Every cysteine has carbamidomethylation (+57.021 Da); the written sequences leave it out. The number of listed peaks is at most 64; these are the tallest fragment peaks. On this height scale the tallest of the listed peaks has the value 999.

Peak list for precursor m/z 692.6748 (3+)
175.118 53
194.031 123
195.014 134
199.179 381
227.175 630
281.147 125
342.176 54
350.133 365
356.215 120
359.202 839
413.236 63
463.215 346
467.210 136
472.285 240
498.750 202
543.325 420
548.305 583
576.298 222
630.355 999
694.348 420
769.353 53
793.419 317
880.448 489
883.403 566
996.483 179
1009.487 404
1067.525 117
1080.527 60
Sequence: TYRNYANLAESYSAIPSR
Posterior probability: 0.99
Mods: none
Molecular formula: C91H138N26O30
Monoisotopic mass: 2075.0072 Da
Precursor mass error: -2.2 ppm
Matched intensity: 58%
Bond coverage: 11 of 17
Assigned peaks:
630.355 y6
359.202 y3
883.403 b7
880.448 y8
543.325 y5
1009.487 y9
793.419 y7
472.285 y4
498.750 b8^2
996.483 b8
1067.525 b9
1080.527 y10
342.176 y3-NH3
175.118 y1
769.353 b6

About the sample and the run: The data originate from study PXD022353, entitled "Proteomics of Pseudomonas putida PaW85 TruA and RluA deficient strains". The sample material stems from Pseudomonas putida KT2440. Experimental condition: strain: PaW85 (KT2440 isogenic); material: whole cells; genotype: wild type; medium: M9 glucose + casamino acids; time: mid-log phase. The sample was digested using trypsin. The experiment used LTQ Orbitrap XL as its mass spectrometer.